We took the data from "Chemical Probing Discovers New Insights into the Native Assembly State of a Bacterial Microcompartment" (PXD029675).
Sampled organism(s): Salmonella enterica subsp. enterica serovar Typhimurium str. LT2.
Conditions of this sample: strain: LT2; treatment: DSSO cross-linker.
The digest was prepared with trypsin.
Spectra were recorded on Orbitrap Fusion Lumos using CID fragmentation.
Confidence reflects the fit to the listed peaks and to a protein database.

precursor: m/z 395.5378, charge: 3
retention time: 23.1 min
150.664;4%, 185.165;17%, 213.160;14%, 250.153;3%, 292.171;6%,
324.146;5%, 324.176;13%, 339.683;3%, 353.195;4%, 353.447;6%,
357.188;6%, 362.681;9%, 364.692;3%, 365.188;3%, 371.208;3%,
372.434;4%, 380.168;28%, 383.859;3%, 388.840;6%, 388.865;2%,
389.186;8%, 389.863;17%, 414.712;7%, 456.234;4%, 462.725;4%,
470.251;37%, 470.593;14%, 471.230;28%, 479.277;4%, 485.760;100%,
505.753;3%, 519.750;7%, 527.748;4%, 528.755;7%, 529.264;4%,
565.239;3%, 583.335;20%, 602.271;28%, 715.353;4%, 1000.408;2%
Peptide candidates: {"RAENMLWHK": "85%", "another sequence or form": "15%"}
Molecular formula: C52H81N17O13S
Monoisotopic mass: 1183.5920 Da
Mass error: -0.4 ppm
Cleavages seen: 5 of 8
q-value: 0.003
Order not fixed by the main ion series: R1-E3, W7-H8
Peak identities: y(3)+ +WHK = 470.251 | y(4)+ +L = 583.335 | y(4)++ = 292.171 | y(6)++ +NM = 414.712 | b(3)+ +RAE = 357.188 | b(4)+ +N = 471.230 | b(5)+ +M = 602.271 | b(6)+ +L = 715.353 | b(8)++ +WH = 519.750 | parent-NH3+++ = 389.863